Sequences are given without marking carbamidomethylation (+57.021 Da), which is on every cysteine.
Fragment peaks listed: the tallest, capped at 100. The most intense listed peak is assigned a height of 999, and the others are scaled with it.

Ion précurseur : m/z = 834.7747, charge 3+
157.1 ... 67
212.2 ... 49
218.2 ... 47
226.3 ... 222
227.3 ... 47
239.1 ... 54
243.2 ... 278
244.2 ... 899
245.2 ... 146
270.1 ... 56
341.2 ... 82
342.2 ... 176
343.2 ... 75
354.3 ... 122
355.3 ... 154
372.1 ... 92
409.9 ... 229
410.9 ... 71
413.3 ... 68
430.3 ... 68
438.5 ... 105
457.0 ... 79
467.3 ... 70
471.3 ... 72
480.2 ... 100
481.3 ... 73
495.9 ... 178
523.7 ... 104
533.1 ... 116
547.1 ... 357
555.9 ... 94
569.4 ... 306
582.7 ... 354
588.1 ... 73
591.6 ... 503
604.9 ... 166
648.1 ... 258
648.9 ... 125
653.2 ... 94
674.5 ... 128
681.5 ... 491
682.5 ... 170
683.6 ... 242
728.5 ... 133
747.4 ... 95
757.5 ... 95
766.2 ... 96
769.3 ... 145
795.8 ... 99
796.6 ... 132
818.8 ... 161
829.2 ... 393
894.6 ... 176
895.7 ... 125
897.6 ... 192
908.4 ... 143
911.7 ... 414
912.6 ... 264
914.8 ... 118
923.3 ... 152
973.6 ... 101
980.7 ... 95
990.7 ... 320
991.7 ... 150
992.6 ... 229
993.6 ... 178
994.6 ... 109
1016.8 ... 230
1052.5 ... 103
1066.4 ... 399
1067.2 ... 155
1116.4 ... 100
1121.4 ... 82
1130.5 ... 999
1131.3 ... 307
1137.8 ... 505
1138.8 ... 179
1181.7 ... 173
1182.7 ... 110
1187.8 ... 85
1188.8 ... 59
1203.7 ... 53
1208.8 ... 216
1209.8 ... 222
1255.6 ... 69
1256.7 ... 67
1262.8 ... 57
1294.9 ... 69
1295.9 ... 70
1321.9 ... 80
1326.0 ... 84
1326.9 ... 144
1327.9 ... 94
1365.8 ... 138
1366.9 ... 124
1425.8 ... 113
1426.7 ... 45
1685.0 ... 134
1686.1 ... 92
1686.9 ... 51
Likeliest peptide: SSVRPNSPSPTALAFGDHPIVQPK (confident)
Mods: none
Elemental formula: C111H176N32O34
Calculated monoisotopic mass: 2501.3027 Da
Error: -0.2 ppm
Explained intensity: 63%
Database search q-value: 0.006
Organism: Homo sapiens
Peptide ends: one end was not made by the enzyme
Residues the ladder does not order: S1-R4, P5-S7, P8-S9, P10-T11, P19-I20, P23-K24
Assignments:
| m/z | ion |
|---|---|
| 226.3 | y2-H2O |
| 244.2 | y2 |
| 354.3 | y3-H2O |
| 355.3 | y3-NH3 |
| 409.9 | y7(2+) |
| 430.3 | b4 |
| 457.0 | b9(2+) |
| 467.3 | y8(2+) |
| 471.3 | y4 |
| 495.9 | y9(2+) |
| 555.9 | b11(2+) |
| 569.4 | y10(2+) |
| 582.7 | b12-H2O(2+) |
| 591.6 | b12(2+) |
| 604.9 | y11(2+) |
| 648.1 | b13(2+) |
| 674.5 | b14-H2O(2+) |
| 681.5 | y6 |
| 682.5 | y6 13C |
| 683.6 | b14(2+) |
| 728.5 | b7 |
| 818.8 | y7 |
| 829.2 | prec-H2O(3+) |
| 894.6 | b9-H2O |
| 895.7 | b9-H2O 13C |
| 911.7 | b18(2+) |
| 990.7 | y9 |
| 992.6 | b10-NH3 |
| 993.6 | b10-NH3 13C |
| 1016.8 | b20(2+) |
| 1066.4 | b21(2+) |
| 1121.4 | b22-H2O(2+) |
| 1130.5 | b22(2+) |
| 1137.8 | y10 |
| 1138.8 | y10 13C |
| 1181.7 | b12 |
| 1182.7 | b12 13C |
| 1208.8 | y11 |
| 1294.9 | b13 |
| 1295.9 | b13 13C |
| 1321.9 | y12 |
| 1365.8 | b14 |
| 1366.9 | b14 13C |
| 1685.0 | b17 |
| 1686.1 | b17 13C |

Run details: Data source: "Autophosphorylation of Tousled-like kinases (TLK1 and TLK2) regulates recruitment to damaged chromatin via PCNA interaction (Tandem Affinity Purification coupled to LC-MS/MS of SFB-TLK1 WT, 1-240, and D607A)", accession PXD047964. Organism: Homo sapiens. Recorded for this sample: strain: HEK293T; material: cells; treatment: tandem affinity purification with SFB-TLK1 bait; extract: streptavidin and S-protein affinity purified complexes. The proteins underwent trypsin digestion. MS/MS acquired on Orbitrap Fusion Lumos. The fragment scans are low resolution (about ±0.5 m/z).